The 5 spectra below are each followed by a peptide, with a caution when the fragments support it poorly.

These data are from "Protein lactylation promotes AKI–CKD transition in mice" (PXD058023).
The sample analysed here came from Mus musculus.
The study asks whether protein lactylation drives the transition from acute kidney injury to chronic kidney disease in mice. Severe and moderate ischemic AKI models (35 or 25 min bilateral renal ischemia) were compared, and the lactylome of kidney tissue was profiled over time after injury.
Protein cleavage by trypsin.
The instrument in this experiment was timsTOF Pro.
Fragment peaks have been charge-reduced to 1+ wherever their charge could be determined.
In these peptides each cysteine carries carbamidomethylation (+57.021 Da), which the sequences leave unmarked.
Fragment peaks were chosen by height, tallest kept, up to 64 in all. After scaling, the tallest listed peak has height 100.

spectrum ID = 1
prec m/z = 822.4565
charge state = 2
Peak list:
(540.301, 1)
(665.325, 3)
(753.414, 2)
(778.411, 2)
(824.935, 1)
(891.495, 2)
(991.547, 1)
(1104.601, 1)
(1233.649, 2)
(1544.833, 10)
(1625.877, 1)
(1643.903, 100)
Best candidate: VPK[hydroxyisobutyryl]ENVLIGEGAGFK, probability 40%
Fragment annotation: 540.301 b4; 665.325 y7; 753.414 b6; 778.411 y8; 891.495 y9; 1104.601 y11; 1233.649 y12; 1544.833 y14; 1643.903 prec

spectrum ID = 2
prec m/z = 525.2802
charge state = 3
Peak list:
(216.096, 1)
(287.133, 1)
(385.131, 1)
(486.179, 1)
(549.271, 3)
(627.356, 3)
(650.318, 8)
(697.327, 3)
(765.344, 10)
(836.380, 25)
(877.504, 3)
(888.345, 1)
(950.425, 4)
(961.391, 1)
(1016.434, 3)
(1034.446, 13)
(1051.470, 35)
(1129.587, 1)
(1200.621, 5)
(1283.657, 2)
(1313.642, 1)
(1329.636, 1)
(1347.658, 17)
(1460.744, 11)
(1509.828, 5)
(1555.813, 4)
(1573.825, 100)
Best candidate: ILM[Oxidation]AHDIHTK[hydroxyisobutyryl]HR, probability 85%
Modifications: oxidation on M3 and hydroxyisobutyrylation on K10; Chemical formula: C68H112N22O19S; Theoretical neutral mass: 1572.8195 Da; Source protein: N-acetyltaurine hydrolase (Pter, Q60866); Order not fixed by the main ion series: H5-D6, I7-H8, T9-R12
Fragment annotation: 627.356 y4; 697.327 b6; 877.504 y6; 1129.587 y8; 1200.621 y9; 1283.657 y10-CH4SO; 1329.636 y10-H2O; 1347.658 y10; 1460.744 y11; 1573.825 prec

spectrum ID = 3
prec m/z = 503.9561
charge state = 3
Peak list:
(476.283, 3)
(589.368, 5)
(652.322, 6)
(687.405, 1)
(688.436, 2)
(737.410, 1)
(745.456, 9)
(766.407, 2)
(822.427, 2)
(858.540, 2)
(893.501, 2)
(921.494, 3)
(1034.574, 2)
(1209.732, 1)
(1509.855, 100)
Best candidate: HYK[hydroxyisobutyryl]HLGVLSTLR, probability 85%
Modifications: hydroxyisobutyrylation on K3; Chemical formula: C69H112N20O18; Theoretical neutral mass: 1508.8463 Da; Source protein: Solute carrier family 25 member 16 (Slc25a16, Q8C0K5); Order not fixed by the main ion series: H1-Y2, K3-H4, S9-R12
Fragment annotation: 476.283 y4; 589.368 y5; 652.322 b4; 688.436 y6; 745.456 y7; 822.427 b6; 858.540 y8; 893.501 a7; 921.494 b7; 1034.574 b8; 1209.732 y10; 1509.855 prec

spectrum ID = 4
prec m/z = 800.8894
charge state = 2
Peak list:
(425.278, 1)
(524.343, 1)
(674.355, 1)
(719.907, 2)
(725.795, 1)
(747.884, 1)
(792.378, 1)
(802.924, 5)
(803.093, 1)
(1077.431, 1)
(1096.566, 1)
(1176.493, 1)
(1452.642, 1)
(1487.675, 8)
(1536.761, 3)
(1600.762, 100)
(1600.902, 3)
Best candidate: IPK[hydroxyisobutyryl]VEM[Oxidation]SDMSFSK, probability 25%; else IPK[hydroxyisobutyryl]VEMSDM[Oxidation]SFSK, probability 15%
The peaks do not settle the modification site.
Fragment annotation (best match): 425.278 b3; 524.343 b4; 792.378 prec-NH3(2+); 1077.431 y9; 1176.493 y10; 1487.675 y12; 1600.762 prec

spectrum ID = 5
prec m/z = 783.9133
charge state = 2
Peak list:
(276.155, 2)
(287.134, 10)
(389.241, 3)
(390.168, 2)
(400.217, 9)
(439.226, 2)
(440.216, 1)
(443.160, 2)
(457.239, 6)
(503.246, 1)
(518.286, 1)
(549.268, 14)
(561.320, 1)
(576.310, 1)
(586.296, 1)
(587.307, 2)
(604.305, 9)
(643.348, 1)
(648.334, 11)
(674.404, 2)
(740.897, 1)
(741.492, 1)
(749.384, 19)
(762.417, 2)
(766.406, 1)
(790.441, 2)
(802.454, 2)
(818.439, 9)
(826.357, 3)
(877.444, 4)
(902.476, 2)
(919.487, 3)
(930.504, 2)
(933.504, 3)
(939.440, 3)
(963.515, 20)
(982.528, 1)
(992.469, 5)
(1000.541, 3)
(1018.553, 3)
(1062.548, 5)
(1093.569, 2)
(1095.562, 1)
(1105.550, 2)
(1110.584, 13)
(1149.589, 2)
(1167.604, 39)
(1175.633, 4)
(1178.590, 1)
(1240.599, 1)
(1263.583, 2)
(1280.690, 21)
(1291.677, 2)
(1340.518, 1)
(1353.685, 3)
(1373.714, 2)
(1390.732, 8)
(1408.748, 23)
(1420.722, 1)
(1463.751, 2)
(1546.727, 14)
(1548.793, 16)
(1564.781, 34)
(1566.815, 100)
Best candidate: SAQLGFK[hydroxyisobutyryl]TVCIEK, probability 90%
Modifications: hydroxyisobutyrylation on K7; Chemical formula: C69H115N17O22S; Theoretical neutral mass: 1565.8123 Da; Source protein: Dihydrolipoyl dehydrogenase, mitochondrial (Dld, O08749); Order not fixed by the main ion series: S1-A2
Fragment annotation: 276.155 y2; 287.134 b3; 389.241 y3; 400.217 b4; 439.226 b5-H2O; 440.216 b5-NH3; 457.239 b5; 549.268 y4; 576.310 a6; 586.296 b6-H2O; 604.305 b6; 648.334 y5; 749.384 y6; 790.441 a7; 818.439 b7; 919.487 b8; 963.515 y7; 1000.541 b9-H2O; 1018.553 b9; 1110.584 y8; 1149.589 y9-H2O; 1167.604 y9; 1178.590 b10; 1280.690 y10; 1291.677 b11; 1390.732 y11-H2O; 1408.748 y11; 1420.722 b12; 1566.815 prec